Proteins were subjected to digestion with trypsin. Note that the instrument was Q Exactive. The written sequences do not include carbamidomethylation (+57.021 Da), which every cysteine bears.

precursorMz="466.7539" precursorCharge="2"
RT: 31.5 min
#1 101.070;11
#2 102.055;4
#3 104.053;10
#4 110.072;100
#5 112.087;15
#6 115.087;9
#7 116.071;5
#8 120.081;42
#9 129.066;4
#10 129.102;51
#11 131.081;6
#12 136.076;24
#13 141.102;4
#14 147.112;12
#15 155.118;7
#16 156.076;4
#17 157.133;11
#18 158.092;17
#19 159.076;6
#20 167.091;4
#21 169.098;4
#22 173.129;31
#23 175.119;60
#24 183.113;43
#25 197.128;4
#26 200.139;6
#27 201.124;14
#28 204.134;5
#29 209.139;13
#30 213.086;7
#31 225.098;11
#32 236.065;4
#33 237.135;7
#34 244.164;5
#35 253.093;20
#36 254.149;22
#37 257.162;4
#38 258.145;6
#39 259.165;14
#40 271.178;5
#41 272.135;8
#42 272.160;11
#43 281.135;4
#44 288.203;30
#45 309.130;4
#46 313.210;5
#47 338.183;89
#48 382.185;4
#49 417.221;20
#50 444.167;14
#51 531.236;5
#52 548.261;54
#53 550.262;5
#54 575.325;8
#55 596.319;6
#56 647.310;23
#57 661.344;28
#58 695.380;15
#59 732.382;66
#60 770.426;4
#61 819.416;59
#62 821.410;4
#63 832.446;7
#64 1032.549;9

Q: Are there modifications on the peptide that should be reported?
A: None to report.

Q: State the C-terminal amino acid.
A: Arginine (R).

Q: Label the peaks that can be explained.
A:
y1 175.12
y3 417.22
y4 548.26
y5 661.34
y6 732.38
y7 819.42
b2 201.12
b3 272.16
y1-NH3 158.09
y2-NH3 272.14
y4-NH3 531.24
b2-H2O 183.11
b3-H2O 254.15
a2 173.13
a3 244.16
internal SA-CO 131.08
internal SA 159.08
imm(Q) 101.07
imm(M) 104.05
imm(R-NH3) 112.09

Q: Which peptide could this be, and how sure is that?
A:
* LSALMQNR: almost certain, 99%

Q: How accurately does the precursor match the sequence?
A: The error is +2.5 ppm relative to the theoretical m/z of 466.7527.

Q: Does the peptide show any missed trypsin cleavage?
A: Missed sites: 0.